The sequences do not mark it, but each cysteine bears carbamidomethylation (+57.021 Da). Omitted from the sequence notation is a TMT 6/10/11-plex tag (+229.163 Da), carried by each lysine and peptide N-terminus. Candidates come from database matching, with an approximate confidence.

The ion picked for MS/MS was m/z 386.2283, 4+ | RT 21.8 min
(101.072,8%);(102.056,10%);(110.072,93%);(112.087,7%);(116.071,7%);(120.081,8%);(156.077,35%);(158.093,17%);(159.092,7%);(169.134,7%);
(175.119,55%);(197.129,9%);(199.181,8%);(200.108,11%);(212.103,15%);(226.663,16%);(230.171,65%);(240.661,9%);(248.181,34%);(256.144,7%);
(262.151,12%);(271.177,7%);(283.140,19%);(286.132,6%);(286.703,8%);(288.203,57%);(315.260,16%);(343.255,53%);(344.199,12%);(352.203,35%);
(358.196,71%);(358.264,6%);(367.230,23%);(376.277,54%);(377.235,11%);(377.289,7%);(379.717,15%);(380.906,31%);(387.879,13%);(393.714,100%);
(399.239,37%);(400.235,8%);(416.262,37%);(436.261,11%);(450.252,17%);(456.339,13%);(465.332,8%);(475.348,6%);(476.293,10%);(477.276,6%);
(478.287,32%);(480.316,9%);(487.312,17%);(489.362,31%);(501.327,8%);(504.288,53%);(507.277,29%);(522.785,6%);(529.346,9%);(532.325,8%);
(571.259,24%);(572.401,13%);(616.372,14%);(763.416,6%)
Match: HHPNALNLQLR, 99%
Mods: only the fixed ones; Monoisotopic mass: 1540.8789 Da; Mass error: +3.3 ppm; Bonds covered: 9 of 10; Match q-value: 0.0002; Protein match: Anaphase-promoting complex subunit 1 (Anapc1, A6HQ36); Observed mass: 1540.884 Da; Order not fixed by the main ion series: P3-N4
Peak identities: 175.119 is y1; 288.203 is y2; 416.262 is y3; 529.346 is y4; 367.230 is b1; 504.288 is b2; 358.196 is b4^2; 393.714 is b5^2; 450.252 is b6^2; 507.277 is b7^2; 158.093 is y1-NH3; 271.177 is y2-NH3; 399.239 is y3-NH3; 476.293 is a2; 212.103 is internal PN; 283.140 is internal PNA; 101.072 is immonium Q; 110.072 is immonium H; 112.087 is immonium R-NH3; 230.171 is cleaved tag

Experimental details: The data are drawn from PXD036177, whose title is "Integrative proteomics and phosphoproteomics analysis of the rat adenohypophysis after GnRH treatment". Organism of origin: Rattus norvegicus. The study asks how gonadotropin-releasing hormone (GnRH) stimulation changes protein abundance and protein phosphorylation in the rat adenohypophysis, in relation to FSH synthesis and secretion. Male rats received a GnRH analog (gonadorelin) or served as negative controls, three pooled replicates per group. Samples were TMT-labelled, combined, fractionated by high-pH HPLC and analysed for the proteome and an IMAC-enriched phosphoproteome. Conditions of this sample: material: adenohypophysis; multiplexed conditions: negative control and GnRH (gonadorelin) treated. The digest was prepared with trypsin. Fragmentation by HCD; spectra measured on Q Exactive HF.